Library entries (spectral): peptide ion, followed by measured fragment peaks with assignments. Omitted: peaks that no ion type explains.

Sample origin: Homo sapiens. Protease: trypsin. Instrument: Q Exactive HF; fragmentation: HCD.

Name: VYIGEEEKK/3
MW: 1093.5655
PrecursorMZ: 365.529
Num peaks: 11
129.10 769 y1-H2O
130.09 314 y1-NH3
136.08 999 imm(Y)
147.11 802 y1
235.14 247 a2
275.21 130 y2
360.18 78 y6²⁺
416.72 68 y7²⁺
533.29 80 y4
719.36 609 y6
832.44 81 y7
Probability: 0.99

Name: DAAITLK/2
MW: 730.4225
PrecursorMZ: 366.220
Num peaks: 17
129.10 268 y1-H2O
130.09 200 y1-NH3
147.11 413 y1
157.13 85 int AI-CO
159.08 999 a2
185.13 76 int AI
187.07 442 b2
187.14 130 int IT-CO
197.13 56 int IT-H2O
215.14 75 int IT
258.11 77 b3
260.20 277 y2
268.17 109 int AIT-H2O
286.18 180 int AIT
361.24 361 y3
474.33 244 y4
545.37 524 y5
Probability: 0.99

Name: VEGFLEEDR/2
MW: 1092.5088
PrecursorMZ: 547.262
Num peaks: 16
120.08 138 imm(F)
158.09 54 y1-NH3
175.12 292 y1
187.07 31 int EG
201.12 595 a2
229.12 349 b2
286.14 142 b3
290.15 90 y2
334.14 34 int EGF
419.19 143 y3
661.32 350 y5
808.38 88 y6
848.38 30 y7-NH3
865.40 999 y7
976.43 85 y8-H2O
994.45 236 y8
Probability: 0.99